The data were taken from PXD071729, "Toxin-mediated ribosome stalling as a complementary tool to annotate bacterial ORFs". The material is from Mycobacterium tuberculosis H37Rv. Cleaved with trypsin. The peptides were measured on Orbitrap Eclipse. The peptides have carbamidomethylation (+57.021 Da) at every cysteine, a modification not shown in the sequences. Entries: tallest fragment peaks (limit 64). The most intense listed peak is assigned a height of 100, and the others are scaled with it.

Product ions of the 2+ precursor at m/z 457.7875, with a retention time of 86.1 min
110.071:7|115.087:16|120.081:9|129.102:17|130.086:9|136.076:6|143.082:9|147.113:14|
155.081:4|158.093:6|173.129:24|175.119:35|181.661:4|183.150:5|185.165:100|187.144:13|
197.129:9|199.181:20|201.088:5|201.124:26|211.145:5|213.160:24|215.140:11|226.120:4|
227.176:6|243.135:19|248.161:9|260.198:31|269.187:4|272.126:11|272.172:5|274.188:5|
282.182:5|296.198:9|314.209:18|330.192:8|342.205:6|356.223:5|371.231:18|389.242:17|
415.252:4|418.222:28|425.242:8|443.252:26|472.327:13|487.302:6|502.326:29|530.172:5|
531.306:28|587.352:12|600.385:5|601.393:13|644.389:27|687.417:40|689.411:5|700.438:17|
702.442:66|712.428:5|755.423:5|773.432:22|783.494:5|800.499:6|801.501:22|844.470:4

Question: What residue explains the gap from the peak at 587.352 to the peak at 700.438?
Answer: The distance between the peaks is 113.086, which fits the residue mass of leucine or isoleucine (L/I), 113.084.

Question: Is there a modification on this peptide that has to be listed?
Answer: Negative.

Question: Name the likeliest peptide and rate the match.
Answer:
1) LTLDVVVR [near certain]

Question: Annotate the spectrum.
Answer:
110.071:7 ?|115.087:16 ?|120.081:9 ?|129.102:17 ?|130.086:9 ?|136.076:6 ?|143.082:9 ?|147.113:14 ?|
155.081:4 ?|158.093:6 y(1)-NH3|173.129:24 ?|175.119:35 y(1)|181.661:4 ?|183.150:5 ?|185.165:100 ?|187.144:13 a(2)|
197.129:9 b(2)-H2O|199.181:20 ?|201.088:5 ?|201.124:26 ?|211.145:5 ?|213.160:24 ?|215.140:11 b(2)|226.120:4 ?|
227.176:6 ?|243.135:19 ?|248.161:9 ?|260.198:31 ?|269.187:4 ?|272.126:11 ?|272.172:5 ?|274.188:5 y(2)|
282.182:5 ?|296.198:9 ?|314.209:18 ?|330.192:8 ?|342.205:6 ?|356.223:5 ?|371.231:18 ?|389.242:17 ?|
415.252:4 ?|418.222:28 ?|425.242:8 b(4)-H2O|443.252:26 b(4)|472.327:13 y(4)|487.302:6 ?|502.326:29 ?|530.172:5 ?|
531.306:28 ?|587.352:12 y(5)|600.385:5 ?|601.393:13 ?|644.389:27 ?|687.417:40 ?|689.411:5 ?|700.438:17 y(6)|
702.442:66 ?|712.428:5 ?|755.423:5 ?|773.432:22 ?|783.494:5 ?|800.499:6 ?|801.501:22 ?|844.470:4 ?
Apparently also in the isolation window: LVTVIELK, charge 2, m/z 457.80; its peaks: y(1) 147.113, b(2) 213.160, y(2) 260.198, b(3) 314.209, y(3) 389.242, y(4) 502.326, y(5) 601.393, y(6) 702.442